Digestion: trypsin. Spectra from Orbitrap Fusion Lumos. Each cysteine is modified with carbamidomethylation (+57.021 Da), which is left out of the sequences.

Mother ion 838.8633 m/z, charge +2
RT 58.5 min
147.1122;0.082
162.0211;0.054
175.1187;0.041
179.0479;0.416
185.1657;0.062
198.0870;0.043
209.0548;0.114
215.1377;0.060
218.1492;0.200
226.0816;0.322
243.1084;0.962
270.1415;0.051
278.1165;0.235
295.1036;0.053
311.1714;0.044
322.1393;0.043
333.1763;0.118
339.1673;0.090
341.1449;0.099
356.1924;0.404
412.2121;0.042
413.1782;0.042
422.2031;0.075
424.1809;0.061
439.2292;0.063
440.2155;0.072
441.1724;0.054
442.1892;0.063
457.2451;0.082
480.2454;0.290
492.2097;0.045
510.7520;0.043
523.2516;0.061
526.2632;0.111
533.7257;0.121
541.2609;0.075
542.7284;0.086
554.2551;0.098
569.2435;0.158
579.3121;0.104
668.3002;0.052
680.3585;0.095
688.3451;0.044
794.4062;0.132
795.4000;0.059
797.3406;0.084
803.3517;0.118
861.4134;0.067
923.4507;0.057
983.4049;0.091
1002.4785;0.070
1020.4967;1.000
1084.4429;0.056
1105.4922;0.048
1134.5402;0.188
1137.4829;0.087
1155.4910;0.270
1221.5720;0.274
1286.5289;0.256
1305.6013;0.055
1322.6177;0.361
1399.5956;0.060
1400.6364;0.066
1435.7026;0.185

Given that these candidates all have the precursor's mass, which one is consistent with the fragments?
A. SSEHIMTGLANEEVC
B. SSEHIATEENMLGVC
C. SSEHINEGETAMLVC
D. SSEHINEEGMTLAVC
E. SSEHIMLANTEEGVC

C, i.e. SSEHINEGETAMLVC. Compare the matched b and y ions: 5 for A, 5 for B, 12 for C, 9 for D and 5 for E.

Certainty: very high, 99%
Interpreted peaks: 179.0479 = y1, 278.1165 = y2, 441.1724 = b4, 554.2551 = b5, 668.3002 = b6, 797.3406 = b7, 983.4049 = b9, 492.2097 = b9^2, 1084.4429 = b10, 542.7284 = b10^2, 1155.4910 = b11, 1286.5289 = b12, 533.7257 = b10-18^2, 1137.4829 = b11-18, 569.2435 = b11-18^2, 413.1782 = a4, 526.2632 = a5